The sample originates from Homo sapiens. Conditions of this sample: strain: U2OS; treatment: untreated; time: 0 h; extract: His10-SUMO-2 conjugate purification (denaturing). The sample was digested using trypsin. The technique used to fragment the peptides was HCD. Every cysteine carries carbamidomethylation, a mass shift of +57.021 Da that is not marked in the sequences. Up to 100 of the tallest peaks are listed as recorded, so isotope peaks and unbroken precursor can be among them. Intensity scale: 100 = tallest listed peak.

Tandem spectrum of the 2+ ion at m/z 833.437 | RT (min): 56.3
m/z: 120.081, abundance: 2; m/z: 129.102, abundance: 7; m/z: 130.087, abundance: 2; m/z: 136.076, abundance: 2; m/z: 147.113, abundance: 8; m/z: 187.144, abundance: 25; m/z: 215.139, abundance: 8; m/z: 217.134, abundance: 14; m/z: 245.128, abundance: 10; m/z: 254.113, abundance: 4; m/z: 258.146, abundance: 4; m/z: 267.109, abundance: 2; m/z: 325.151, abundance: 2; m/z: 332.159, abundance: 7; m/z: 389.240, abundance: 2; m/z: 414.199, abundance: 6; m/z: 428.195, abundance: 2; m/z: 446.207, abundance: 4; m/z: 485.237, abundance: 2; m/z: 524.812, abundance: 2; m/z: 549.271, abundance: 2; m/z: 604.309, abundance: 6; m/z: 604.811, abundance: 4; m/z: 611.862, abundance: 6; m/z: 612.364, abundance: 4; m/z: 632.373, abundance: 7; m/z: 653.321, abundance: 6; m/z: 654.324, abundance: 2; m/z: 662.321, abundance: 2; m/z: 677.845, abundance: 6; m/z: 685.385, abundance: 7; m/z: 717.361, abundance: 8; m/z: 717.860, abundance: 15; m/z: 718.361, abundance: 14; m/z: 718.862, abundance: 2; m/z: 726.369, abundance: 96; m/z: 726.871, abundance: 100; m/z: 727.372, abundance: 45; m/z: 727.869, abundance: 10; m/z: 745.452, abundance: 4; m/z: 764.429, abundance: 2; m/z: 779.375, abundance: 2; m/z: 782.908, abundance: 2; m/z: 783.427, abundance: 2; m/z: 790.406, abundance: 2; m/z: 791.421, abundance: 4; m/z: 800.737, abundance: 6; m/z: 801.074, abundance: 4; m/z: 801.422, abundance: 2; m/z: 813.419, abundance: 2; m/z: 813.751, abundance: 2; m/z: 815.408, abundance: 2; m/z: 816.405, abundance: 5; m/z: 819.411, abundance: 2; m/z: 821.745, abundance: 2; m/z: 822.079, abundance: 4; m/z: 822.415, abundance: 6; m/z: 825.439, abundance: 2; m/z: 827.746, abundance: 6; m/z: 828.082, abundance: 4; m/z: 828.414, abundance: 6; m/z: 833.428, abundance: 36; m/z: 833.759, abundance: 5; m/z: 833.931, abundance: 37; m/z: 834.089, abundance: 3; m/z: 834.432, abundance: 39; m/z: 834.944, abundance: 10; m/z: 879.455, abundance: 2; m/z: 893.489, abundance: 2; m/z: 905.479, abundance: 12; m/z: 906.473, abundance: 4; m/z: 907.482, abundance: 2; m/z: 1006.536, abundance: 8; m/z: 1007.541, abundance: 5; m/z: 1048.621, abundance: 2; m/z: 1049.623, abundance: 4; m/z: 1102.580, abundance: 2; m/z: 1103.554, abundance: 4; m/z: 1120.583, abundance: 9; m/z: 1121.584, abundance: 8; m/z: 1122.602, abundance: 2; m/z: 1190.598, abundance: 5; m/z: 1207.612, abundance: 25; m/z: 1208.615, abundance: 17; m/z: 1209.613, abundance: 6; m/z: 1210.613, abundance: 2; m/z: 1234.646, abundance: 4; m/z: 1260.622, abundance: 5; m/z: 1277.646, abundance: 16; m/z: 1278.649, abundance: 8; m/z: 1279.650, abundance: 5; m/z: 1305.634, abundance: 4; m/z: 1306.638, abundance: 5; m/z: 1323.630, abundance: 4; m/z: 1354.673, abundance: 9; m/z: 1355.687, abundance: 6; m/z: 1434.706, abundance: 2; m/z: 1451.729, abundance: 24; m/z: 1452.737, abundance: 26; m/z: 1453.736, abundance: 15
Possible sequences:
#1 TLPFSNTCISRLEK: 99%
Modifications: only the fixed ones
Molecular formula: C72H120N20O23S
Calculated monoisotopic mass: 1664.8556 Da
Protein match: DNA endonuclease RBBP8 (RBBP8, Q99708)
Residues: 361-374
Taxon: Homo sapiens
Neutral mass: 1664.859 Da
Order taken from the database: S10-R11, L12-E13
Peaks accounted for: [(120.081, "imm. F"), (129.102, "y1-H2O"), (130.087, "y1-NH3"), (147.113, "y1"), (187.144, "a2"), (215.139, "b2"), (217.134, "int(PF-CO)"), (245.128, "int(PF)"), (258.146, "y2-H2O"), (332.159, "int(PFS)"), (389.240, "y3"), (446.207, "int(PFSN)"), (604.309, "y10^2"), (604.811, "y10^2 isotope"), (632.373, "y5"), (677.845, "y11^2"), (717.361, "y12-H2O^2"), (717.860, "y12-NH3^2"), (718.361, "y12-NH3^2 isotope"), (718.862, "y12-NH3^2 2nd isotope"), (726.369, "y12^2"), (726.871, "y12^2 isotope"), (727.372, "y12^2 2nd isotope"), (727.869, "y12^2 3rd isotope"), (745.452, "y6"), (782.908, "y13^2"), (905.479, "y7"), (1006.536, "y8"), (1007.541, "y8 isotope"), (1102.580, "y9-H2O"), (1103.554, "y9-NH3"), (1120.583, "y9"), (1121.584, "y9 isotope"), (1190.598, "y10-NH3"), (1207.612, "y10"), (1208.615, "y10 isotope"), (1209.613, "y10 2nd isotope"), (1210.613, "y10 3rd isotope"), (1277.646, "b11"), (1278.649, "b11 isotope"), (1279.650, "b11 2nd isotope"), (1354.673, "y11"), (1355.687, "y11 isotope"), (1434.706, "y12-NH3"), (1451.729, "y12"), (1452.737, "y12 isotope"), (1453.736, "y12 2nd isotope")]